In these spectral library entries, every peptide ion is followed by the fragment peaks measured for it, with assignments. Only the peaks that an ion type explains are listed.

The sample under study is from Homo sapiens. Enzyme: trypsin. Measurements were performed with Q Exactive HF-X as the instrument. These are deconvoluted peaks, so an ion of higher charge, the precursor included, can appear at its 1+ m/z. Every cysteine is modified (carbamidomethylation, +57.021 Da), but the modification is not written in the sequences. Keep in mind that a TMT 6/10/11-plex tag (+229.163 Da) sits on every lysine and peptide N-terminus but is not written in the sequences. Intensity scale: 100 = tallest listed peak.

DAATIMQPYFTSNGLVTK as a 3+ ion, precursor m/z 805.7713
101.071 17 Q immonium
104.053 32 M immonium
120.081 49 F immonium
136.076 34 Y immonium
201.124 7 int. VT
221.129 5 int. FT-CO
230.171 89 tag ion
233.129 53 int. PY-CO
249.124 8 int. FT
259.104 8 int. SNG
260.106 15 int. MQ
261.125 42 int. PY
345.198 13 b1
360.153 6 int. TSNG
376.277 73 y1
408.193 11 int. PYF
416.235 12 b2
477.325 91 y2
487.273 25 b3
560.327 6 a4
570.311 24 b4-H2O
576.394 60 y3
588.321 81 b4
673.411 11 a5
683.395 32 b5-H2O
689.478 12 y4
701.406 100 b5
746.500 22 y5
832.447 59 b6
860.544 9 y6
932.510 9 a7
947.577 12 y7
960.506 63 b7
1048.623 12 y8
1195.698 5 y9
Assignment confidence: firm